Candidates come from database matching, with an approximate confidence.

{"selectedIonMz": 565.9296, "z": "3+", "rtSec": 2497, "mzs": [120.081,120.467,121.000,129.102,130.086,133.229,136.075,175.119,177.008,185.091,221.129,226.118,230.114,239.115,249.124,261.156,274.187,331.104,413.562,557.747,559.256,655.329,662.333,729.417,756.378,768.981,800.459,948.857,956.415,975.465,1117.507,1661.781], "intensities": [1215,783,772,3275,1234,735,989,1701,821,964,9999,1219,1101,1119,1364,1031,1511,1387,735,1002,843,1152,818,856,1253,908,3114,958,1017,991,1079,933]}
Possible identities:
- TFTTQETMTNAHSAR, strong
Modified residues: none
Calculated monoisotopic mass: 1694.7682 Da
Precursor error: -0.7 ppm
Explained intensity: 40%
Source protein: Glucose-6-phosphate isomerase (pgi, P0A6T2)
Protein's organism: Escherichia coli
Neutral mass: 1694.767 Da
Peak assignments: 120.08 -> immonium F, 175.12 -> y_1, 221.13 -> a_2, 249.12 -> b_2, 559.26 -> y_10²⁺, 655.33 -> y_6, 756.38 -> y_7, 1117.51 -> y_10

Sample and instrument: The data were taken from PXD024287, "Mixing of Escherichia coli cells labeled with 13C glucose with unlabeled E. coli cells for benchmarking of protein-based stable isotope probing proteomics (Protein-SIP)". Sampled organism(s): Escherichia coli. The protein sample was treated with trypsin for digestion. The instrument was Q Exactive Plus, and the fragmentation method was HCD.